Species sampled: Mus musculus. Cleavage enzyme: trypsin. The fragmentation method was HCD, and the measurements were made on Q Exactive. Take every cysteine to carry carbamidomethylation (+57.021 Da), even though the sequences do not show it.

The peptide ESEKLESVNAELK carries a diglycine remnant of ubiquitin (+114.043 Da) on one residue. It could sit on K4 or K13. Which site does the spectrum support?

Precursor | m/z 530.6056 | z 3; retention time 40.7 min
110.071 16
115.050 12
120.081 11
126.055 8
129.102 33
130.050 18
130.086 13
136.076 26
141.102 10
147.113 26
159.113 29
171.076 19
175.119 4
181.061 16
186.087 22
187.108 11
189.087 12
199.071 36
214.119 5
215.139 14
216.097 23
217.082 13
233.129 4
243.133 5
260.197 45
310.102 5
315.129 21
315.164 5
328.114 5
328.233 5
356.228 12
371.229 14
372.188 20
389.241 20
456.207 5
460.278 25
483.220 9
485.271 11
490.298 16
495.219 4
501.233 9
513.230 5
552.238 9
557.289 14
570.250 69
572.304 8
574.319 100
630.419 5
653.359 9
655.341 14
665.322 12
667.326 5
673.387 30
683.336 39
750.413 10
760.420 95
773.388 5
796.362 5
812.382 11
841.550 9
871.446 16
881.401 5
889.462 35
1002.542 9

Position of the modification: K4. Written out: ESEK[GG]LESVNAELK. Placement on K4 fits y2 at 260.197, y7 at 760.420 and y8 at 889.462; placement on K13 does not.

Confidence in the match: 99%
Annotated peaks: 129.102 = y1-H2O, 130.086 = y1-NH3, 147.113 = y1, 159.113 = int SV-CO, 186.087 = int NA, 187.108 = int SV, 189.087 = a2, 199.071 = b2-H2O, 214.119 = int VN, 215.139 = int LE-CO, 217.082 = b2, 243.133 = int LE, 260.197 = y2, 315.129 = int NAE, 328.114 = b3-H2O, 328.233 = int K[GG]L-CO, 356.228 = int K[GG]L, 371.229 = y3-H2O, 372.188 = int EK[GG], 389.241 = y3, 460.278 = y4, 485.271 = int EK[GG]L, 557.289 = y5-NH3, 570.250 = b4-H2O, 572.304 = int SEK[GG]L, 574.319 = y5, 673.387 = y6, 683.336 = b5-H2O, 760.420 = y7, 812.382 = b6-H2O, 871.446 = y8-H2O, 889.462 = y8, 1002.542 = y9